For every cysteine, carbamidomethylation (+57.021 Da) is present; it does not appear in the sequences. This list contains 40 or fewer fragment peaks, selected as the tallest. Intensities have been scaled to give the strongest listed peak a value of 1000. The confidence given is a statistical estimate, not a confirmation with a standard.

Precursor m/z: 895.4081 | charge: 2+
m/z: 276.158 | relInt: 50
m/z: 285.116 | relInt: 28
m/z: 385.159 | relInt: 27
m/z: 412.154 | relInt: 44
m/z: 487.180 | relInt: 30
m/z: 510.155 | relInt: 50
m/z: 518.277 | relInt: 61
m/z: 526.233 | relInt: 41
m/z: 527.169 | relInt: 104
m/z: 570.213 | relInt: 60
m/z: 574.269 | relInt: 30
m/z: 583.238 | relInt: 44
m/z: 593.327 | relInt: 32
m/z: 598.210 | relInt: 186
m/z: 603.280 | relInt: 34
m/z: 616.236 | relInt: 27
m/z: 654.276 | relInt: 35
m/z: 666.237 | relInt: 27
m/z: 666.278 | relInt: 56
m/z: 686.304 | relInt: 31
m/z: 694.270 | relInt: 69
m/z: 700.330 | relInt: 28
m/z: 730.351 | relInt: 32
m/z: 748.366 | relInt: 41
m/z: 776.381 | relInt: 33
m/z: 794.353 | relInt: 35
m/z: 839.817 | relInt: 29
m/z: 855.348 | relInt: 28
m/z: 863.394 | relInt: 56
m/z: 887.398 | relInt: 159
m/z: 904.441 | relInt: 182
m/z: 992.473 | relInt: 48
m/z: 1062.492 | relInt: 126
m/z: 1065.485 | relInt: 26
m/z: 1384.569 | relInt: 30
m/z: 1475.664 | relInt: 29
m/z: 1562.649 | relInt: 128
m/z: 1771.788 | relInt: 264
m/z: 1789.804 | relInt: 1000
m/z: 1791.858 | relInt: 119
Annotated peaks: 276.158 y2; 518.277 y4; 748.366 y6; 863.394 y7; 1062.492 y9; 1475.664 y13; 730.351 y6-H2O; 794.353 y14-NH3++; 527.169 b5-NH3; 598.210 b6-NH3; 1384.569 b13-NH3; 1789.804 parent
Possible peptides:
- QGEDNALAQDTEELEK: 90%
Theoretical neutral mass: 1788.8014 Da | Intensity explained: 51% | Cleavages seen: 6 of 15 | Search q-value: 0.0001 | Species: Bos taurus | Precursor neutral mass: 1788.802 Da

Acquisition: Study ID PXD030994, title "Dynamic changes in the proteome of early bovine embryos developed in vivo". Material from Bos taurus was analysed. The sample: strain: Holstein (donor dams); material: pooled embryos; setting: developed in vivo; time: blastocyst. The proteins were cleaved with trypsin. Analysis was carried out on timsTOF Pro.